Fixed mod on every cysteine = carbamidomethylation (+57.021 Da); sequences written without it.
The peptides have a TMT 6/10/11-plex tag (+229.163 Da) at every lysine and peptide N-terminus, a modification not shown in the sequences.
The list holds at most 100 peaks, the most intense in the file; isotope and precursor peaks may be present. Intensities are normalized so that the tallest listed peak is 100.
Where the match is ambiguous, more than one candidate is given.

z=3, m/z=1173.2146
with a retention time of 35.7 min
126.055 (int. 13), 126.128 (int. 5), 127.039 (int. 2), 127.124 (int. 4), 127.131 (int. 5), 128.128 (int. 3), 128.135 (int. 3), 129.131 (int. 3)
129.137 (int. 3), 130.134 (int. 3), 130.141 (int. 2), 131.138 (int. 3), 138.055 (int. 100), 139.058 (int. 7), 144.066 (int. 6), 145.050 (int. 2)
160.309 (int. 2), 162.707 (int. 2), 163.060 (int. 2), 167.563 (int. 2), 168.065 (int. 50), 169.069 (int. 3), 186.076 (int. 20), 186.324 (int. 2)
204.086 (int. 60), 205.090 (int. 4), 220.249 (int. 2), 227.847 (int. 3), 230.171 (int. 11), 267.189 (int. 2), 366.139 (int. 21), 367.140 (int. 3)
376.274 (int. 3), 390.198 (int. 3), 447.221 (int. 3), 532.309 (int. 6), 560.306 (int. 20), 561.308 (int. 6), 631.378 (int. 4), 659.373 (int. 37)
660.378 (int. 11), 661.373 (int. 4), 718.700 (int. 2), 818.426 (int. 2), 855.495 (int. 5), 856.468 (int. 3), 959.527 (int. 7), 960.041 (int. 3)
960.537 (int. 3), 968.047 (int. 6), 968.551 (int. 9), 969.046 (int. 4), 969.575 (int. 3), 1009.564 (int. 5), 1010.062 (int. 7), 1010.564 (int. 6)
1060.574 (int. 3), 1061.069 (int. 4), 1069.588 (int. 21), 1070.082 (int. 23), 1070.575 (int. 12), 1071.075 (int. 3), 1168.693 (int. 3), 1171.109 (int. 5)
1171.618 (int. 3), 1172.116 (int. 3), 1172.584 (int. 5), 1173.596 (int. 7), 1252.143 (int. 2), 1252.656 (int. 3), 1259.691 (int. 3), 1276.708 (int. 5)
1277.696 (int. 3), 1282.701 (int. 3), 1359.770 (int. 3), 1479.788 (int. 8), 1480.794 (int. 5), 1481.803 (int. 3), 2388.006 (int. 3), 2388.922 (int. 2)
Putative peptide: CGLVPVLAENYN(HexNAc3Hex6)K selected as M+1 - high
PTMs: an N-glycan of composition HexNAc3Hex6 on N12; Molecular formula: C141[13C]8H244N22[15N]2O69S; Intensity explained: 80%; Bond coverage: 7 of 12; Taxon: Homo sapiens; Order taken from the database: P5-V6, L7-N10, Y11-N12
Peak labels: 376.27 [y1], 1276.71 [y9], 390.20 [b1], 447.22 [b2], 560.31 [b3], 659.37 [b4], 855.50 [b6], 1282.70 [b10], 1259.69 [y9-17], 532.31 [a3], 631.38 [a4], 138.06 [oxonium HexNAc fragment], 144.07 [oxonium HexNAc fragment], 168.07 [oxonium HexNAc-2H2O], 186.08 [oxonium HexNAc-H2O], 204.09 [oxonium HexNAc], 366.14 [oxonium HexHexNAc], 968.05 [Y0(2+)], 1069.59 [Y1(2+)], 1171.11 [Y2(2+)], 1252.14 [Y3(2+)], 230.17 [whole tag], 126.13 [reporter], 127.12 [reporter], 127.13 [reporter], 128.13 [reporter], 128.14 [reporter], 129.13 [reporter], 129.14 [reporter], 130.13 [reporter], 130.14 [reporter], 131.14 [reporter], 139.06 [oxonium HexNAc fragment iso1], 169.07 [oxonium HexNAc-2H2O iso1], 205.09 [oxonium HexNAc iso1], 367.14 [oxonium HexHexNAc iso1], 561.31 [b3 iso1], 660.38 [b4 iso1], 968.55 [Y0(2+) iso1], 969.05 [Y0(2+) iso2], 1070.08 [Y1(2+) iso1], 1070.58 [Y1(2+) iso2], 1071.08 [Y1(2+) iso3], 1171.62 [Y2(2+) iso1], 1172.12 [Y2(2+) iso2]

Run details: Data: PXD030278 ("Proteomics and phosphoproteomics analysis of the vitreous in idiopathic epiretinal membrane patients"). Sample from Homo sapiens. Sample conditions: material: vitreous humor. Enzyme used for proteolysis: trypsin. Run on Orbitrap Exploris 480, fragmented with HCD.